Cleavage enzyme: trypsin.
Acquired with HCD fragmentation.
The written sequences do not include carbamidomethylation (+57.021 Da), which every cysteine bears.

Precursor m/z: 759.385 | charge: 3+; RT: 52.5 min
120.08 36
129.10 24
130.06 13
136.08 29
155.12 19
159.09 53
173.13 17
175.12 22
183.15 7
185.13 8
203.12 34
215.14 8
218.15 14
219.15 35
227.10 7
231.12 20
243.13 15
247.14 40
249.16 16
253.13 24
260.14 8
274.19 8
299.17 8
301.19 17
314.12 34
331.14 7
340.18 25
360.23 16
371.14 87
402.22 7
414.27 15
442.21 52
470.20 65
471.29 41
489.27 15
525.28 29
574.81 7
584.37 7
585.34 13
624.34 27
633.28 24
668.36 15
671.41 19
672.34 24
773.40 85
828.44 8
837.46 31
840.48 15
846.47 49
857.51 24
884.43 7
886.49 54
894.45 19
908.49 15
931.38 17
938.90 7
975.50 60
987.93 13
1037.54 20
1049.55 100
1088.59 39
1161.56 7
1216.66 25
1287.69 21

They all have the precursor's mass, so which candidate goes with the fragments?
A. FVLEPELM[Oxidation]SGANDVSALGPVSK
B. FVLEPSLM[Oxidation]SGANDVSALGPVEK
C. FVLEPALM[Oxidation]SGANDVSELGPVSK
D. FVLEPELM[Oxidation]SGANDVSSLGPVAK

Candidate D.

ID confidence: 99%
Ion assignments: 120.08 [immonium F], 129.10 [y1-H2O], 218.15 [y2], 219.15 [a2], 247.14 [b2], 340.18 [internal LEP], 360.23 [b3], 414.27 [y4], 471.29 [y5], 489.27 [b4], 584.37 [y6], 671.41 [y7], 840.48 [y9-NH3], 857.51 [y9], 894.45 [y18++]